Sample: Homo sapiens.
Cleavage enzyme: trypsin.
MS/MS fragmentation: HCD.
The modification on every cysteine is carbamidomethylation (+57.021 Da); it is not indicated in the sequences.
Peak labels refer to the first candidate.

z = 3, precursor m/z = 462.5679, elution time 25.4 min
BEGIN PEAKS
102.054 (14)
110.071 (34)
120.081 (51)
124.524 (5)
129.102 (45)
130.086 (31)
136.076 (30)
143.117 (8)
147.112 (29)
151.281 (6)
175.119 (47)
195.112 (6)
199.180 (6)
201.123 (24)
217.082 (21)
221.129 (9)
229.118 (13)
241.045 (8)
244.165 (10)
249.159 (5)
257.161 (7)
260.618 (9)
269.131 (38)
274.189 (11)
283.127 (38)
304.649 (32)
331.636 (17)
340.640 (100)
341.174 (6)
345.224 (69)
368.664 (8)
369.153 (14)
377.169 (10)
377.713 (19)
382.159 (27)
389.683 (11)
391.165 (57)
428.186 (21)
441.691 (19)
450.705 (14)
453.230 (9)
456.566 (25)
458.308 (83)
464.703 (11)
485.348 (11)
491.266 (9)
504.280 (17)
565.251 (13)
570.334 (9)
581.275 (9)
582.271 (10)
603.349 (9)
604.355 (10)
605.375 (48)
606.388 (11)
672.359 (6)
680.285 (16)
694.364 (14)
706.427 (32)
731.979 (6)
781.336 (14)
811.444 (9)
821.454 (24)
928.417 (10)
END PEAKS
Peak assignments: y1 +R = 175.12, y2 +V = 274.19, y3 +A = 345.22, y4 +L = 458.31, y5 +F = 605.38, y6 +T = 706.43, y7 +D = 821.45, b3 +[+42.0106]-NRD = 428.19, b4 +H = 565.25, b4^2 = 283.13, b5 +D = 680.29, b5^2 = 340.64, b6 +T = 781.34, b6^2 = 391.17, b7^2 +F = 464.70, y2-NH3 = 257.16, b5-H2O^2 = 331.64, b6-H2O^2 = 382.16, prec-H2O^3 = 456.57, internal-DT = 217.08, immonium H = 110.07, immonium F = 120.08
Ranked matches:
1. [+42.0106]-NRDHDTFLAVR, probability 99%
Chemical formula: C59H92N20O19
Monoisotopic mass: 1384.6848 Da
Precursor mass error: -2.1 ppm
Share of listed intensity explained: 57%
Cleavages seen: 8 of 10
Protein match: Vesicular integral-membrane protein VIP36 (LMAN2, Q12907)
Protein positions: 208-218
Measured neutral mass: 1384.682 Da
Order not shown by the fragments: N1-D3